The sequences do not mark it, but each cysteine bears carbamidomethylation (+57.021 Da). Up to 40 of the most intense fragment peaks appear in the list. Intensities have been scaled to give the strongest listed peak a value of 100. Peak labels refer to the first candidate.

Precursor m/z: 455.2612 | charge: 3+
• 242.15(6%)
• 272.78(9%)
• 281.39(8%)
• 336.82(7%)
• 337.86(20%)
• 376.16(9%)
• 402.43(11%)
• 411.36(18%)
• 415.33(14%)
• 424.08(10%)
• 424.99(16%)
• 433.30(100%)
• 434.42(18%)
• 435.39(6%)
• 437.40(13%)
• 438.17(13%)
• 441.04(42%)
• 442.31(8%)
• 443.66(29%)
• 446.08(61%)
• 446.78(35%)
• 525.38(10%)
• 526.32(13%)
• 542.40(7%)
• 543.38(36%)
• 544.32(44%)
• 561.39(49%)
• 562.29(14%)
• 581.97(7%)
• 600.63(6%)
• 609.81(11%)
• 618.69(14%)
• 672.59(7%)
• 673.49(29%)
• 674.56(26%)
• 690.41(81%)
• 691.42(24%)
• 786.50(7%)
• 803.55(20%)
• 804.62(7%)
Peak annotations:
ion	m/z
y4	433.30
y5 +Q	561.39
y5²⁺	281.39
y6²⁺ +L	337.86
y7²⁺ +F	411.36
b3 +[+43.0058]-RLE	442.31
b4 +T	543.38
b5 +F	690.41
b6 +L	803.55
b10²⁺	609.81
y4-H2O	415.33
b4-H2O	525.38
b5-H2O²⁺	336.82
b6-NH3	786.50
b10-H2O²⁺	600.63
b6²⁺ or y7-H2O²⁺	402.43
y9²⁺ or b4-NH3	526.32
y4 13C	434.42
y5 13C	562.29
b5 13C	691.42
b6 13C	804.62
Interpretation: [+43.0058]-RLETFLQGTKK (confidence 85%) / another sequence or form (confidence 15%)
PTMs: carbamylation on the N-terminus
Molecular formula: C60H102N18O18
Precursor error: -0.1 ppm
Bond coverage: 6 of 10
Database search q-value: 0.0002
Protein: Putative aldehyde dehydrogenase DhaS (dhaS, O34660)
Residues whose order the peaks leave open: R1-E3, G8-K10

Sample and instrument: Organism(s): Bacillus subtilis subsp. subtilis str. 168. Protein digestion was performed with trypsin. Fragment ions were generated by CID. Low-resolution MS/MS; allow 0.5 m/z on fragment masses.